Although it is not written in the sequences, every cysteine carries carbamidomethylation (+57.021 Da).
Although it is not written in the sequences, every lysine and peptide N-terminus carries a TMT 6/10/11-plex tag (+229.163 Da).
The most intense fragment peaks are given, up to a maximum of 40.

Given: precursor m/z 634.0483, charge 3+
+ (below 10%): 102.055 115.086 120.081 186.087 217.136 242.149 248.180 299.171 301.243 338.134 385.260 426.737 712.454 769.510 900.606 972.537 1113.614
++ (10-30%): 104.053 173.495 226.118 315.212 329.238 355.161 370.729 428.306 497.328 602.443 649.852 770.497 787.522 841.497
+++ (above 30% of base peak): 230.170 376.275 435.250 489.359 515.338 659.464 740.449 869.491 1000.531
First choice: VVSPQEMLQGLLK, confident, 99%
Formula: C80[13C]8H152N18[15N]2O23S
Intensity explained: 82%
Backbone bonds with an ion: 11 of 12
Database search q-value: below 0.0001
Residues the ladder does not order: P4-Q5
Fragment ions:
b3: 515.34
b6: 869.49
y1: 376.28
y2: 489.36
y4: 659.46
b5: 740.45
b7: 1000.53
intact tag: 230.17
b2: 428.31
y5: 787.52
y3: 602.44
y5-NH3: 770.50
b3-H2O: 497.33
PQ internal: 226.12
b1: 329.24
PQE internal: 355.16
a6: 841.50
immonium M: 104.05
LQG internal: 299.17
b8: 1113.61
y6: 900.61
immonium E: 102.06
a1: 301.24
QG internal: 186.09
a5: 712.45
a7: 972.54
LQ internal: 242.15

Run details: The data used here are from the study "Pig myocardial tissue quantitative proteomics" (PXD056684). The sample analysed here came from Sus scrofa domesticus. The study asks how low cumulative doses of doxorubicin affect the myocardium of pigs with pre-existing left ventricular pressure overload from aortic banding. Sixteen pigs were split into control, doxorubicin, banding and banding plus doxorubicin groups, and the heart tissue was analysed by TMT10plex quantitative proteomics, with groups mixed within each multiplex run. Experimental condition: strain: Large White; material: myocardial tissue. The digesting enzyme was trypsin. Instrument used: Orbitrap Fusion. Fragmentation used: HCD.